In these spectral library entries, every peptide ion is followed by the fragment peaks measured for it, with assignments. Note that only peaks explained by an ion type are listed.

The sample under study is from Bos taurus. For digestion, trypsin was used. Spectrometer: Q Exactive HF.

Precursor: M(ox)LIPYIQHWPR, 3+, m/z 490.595
"110.071","934" = imm. H
"136.076","1166" = imm. Y
"175.119","1031" = y1
"197.127","924" = b2-CH4SO
"233.130","9048" = a2
"261.124","7134" = b2
"272.172","3011" = y2
"310.211","1412" = b3-CH4SO
"374.208","3831" = b3
"418.730","1234" = y6²⁺
"458.249","3254" = y3
"500.260","1584" = y7²⁺
"502.264","1958" = int PYIQ
"548.787","10000" = y8²⁺
"595.305","4079" = y4
"596.816","1059" = y9-NH3²⁺
"723.366","3983" = y5
"836.448","3373" = y6
"999.519","2098" = y7
Confidence: near certain, 99%

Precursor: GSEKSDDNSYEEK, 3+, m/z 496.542
"117.066","3358" = a2
"127.050","641" = b2-H2O
"129.102","10000" = y1-H2O
"130.086","2014" = y1-NH3
"136.075","3213" = imm. Y
"145.061","3172" = b2
"147.113","4852" = y1
"189.087","1778" = int SE-CO
"217.082","2231" = int SE
"223.109","912" = int SY-CO
"251.104","828" = int SY
"256.091","772" = b3-H2O
"258.145","3441" = y2-H2O
"276.155","3066" = y2
"387.188","4495" = y3-H2O
"405.198","2504" = y3
"568.258","3385" = y4
"655.287","3624" = y5
"719.286","2066" = b7
Confidence: near certain, 99%